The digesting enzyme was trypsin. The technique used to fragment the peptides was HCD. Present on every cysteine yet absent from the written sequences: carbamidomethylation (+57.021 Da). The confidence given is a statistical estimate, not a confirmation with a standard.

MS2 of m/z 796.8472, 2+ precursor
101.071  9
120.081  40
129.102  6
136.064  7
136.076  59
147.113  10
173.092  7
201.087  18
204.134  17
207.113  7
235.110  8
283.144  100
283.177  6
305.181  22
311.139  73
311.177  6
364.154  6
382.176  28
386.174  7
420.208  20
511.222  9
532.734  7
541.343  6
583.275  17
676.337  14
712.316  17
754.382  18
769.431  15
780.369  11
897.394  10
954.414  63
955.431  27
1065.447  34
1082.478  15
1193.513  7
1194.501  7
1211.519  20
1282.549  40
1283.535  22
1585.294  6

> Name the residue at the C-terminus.
Lysine [K].

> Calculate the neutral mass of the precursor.
1591.680 Da, the result of (m/z minus 1.00728) times 2.

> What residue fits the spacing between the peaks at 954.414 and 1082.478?
A residue mass of 128.059, that of glutamine (Q), matches the observed gap of 128.064.

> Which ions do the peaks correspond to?
147.113: y1
204.134: y2
305.181: y3
420.208: y4
583.275: y5
712.316: y6
897.394: y8
954.414: y9
1082.478: y10
1211.519: y11
1282.549: y12
311.139: b2
382.176: b3
511.222: b4
129.102: y1-H2O
1065.447: y10-NH3
532.734: y10-H2O(2+)
1193.513: y11-H2O
1194.501: y11-NH3
283.144: a2
173.092: internal-AE-CO
201.087: internal-AE
207.113: internal-YA-CO
235.110: internal-YA
101.071: imm(Q)
120.081: imm(F)
136.076: imm(Y)

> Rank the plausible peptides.
FYAEQGGQEYDTGK
Est. probability: 99%
Other contenders: none close

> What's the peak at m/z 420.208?
The ion y4 accounts for m/z 420.208: the last 4 residues (DTGK), charge 1+.

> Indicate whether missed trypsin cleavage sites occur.
Count: 0.